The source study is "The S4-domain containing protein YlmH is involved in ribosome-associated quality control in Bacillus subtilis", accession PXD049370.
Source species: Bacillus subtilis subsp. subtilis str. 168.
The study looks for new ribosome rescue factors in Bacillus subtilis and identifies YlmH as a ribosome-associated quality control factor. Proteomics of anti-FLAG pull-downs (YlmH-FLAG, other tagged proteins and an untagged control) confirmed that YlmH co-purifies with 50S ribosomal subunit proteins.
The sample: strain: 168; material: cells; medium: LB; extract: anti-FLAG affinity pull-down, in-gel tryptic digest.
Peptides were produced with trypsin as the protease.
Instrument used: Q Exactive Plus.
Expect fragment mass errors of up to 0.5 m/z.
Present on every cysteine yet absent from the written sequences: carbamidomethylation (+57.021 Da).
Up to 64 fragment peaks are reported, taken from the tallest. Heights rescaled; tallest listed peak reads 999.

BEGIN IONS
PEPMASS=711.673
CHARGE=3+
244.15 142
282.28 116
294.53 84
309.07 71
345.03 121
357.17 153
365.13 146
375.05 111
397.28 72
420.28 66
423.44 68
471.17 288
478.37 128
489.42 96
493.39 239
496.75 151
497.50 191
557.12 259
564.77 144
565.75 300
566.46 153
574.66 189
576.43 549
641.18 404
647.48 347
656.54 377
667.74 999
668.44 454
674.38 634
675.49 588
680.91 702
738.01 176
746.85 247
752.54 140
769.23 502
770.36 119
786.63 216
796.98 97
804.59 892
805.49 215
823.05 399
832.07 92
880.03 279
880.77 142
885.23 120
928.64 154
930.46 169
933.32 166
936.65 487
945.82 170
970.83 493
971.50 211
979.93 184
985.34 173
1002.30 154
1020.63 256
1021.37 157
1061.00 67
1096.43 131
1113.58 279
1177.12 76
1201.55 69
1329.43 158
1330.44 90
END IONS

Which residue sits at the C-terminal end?
Residue: arginine (R).

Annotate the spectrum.
244.15: b2, 357.17: b3, 375.05: y3, 471.17: b4, 489.42: y4, 493.39: b9^2, 574.66: y10^2, 576.43: y5, 641.18: b6, 656.54: b12-18^2, 738.01: y13-18^2, 746.85: y13^2, 769.23: b7, 770.36: b7 iso1, 804.59: y7, 805.49: y7 iso1, 823.05: b15^2, 832.07: y15^2, 880.03: b16^2 or y16-18^2, 930.46: b17^2, 933.32: y8, 936.65: y17-18^2, 945.82: y17^2, 979.93: b18^2, 985.34: b9, 1020.63: y9, 1113.58: b10

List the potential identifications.
NELNGLQDTQSEIDSNTVR
Estimated confidence: secure

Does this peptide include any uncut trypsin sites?
The peptide contains none.

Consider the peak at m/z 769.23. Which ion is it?
The ion b7 accounts for m/z 769.23: the first 7 residues (NELNGLQ), charge 1+.